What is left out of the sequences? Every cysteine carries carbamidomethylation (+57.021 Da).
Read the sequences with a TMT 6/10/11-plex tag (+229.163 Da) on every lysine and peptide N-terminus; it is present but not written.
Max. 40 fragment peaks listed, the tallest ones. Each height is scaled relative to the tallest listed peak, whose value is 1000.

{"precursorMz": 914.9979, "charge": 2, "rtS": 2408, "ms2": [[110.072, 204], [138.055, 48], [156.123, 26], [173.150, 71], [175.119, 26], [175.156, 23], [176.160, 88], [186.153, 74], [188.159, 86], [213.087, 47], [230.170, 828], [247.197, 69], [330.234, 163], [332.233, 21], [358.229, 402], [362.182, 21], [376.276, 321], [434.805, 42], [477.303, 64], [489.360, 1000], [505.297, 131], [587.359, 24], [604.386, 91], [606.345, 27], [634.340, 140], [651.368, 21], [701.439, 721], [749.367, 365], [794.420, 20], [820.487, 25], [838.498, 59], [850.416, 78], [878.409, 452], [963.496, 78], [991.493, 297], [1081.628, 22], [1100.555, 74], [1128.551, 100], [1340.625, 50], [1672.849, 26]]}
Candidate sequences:
* QFEDELHPDLK, probability 99%
Mods: only the fixed ones; Formula: C77[13C]8H131N17[15N]2O25; Precursor mass error: +2.2 ppm; Bonds covered: 10 of 10; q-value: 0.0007; Species: Mus musculus; Measured neutral mass: 1827.981 Da; Order taken from the database: none
Interpreted peaks:
| m/z | ion |
|---|---|
| 110.072 | immonium H |
| 213.087 | PD internal |
| 230.170 | tag ion |
| 330.234 | a1 |
| 358.229 | b1 |
| 376.276 | y1 |
| 477.303 | a2 |
| 489.360 | y2 |
| 505.297 | b2 |
| 587.359 | y3-NH3 |
| 604.386 | y3 |
| 606.345 | a3 |
| 634.340 | b3 |
| 701.439 | y4 |
| 749.367 | b4 |
| 820.487 | y5-H2O |
| 838.498 | y5 |
| 850.416 | a5 |
| 878.409 | b5 |
| 963.496 | a6 |
| 991.493 | b6 |
| 1100.555 | a7 |
| 1128.551 | b7 |
| 1340.625 | b9 |

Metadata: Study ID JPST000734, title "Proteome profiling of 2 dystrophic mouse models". The sample material stems from Mus musculus. The sample: strain: C57BL/6 background; material: tibialis anterior muscle; health: mixed: healthy and Duchenne muscular dystrophy models; time: 80 weeks of age; multiplexed genotypes: wild type, mdx, mdx52 (3 mice each); fraction: IEF fraction 35. Proteins were subjected to digestion with trypsin. Tandem mass spectra were obtained on Q Exactive by means of HCD fragmentation.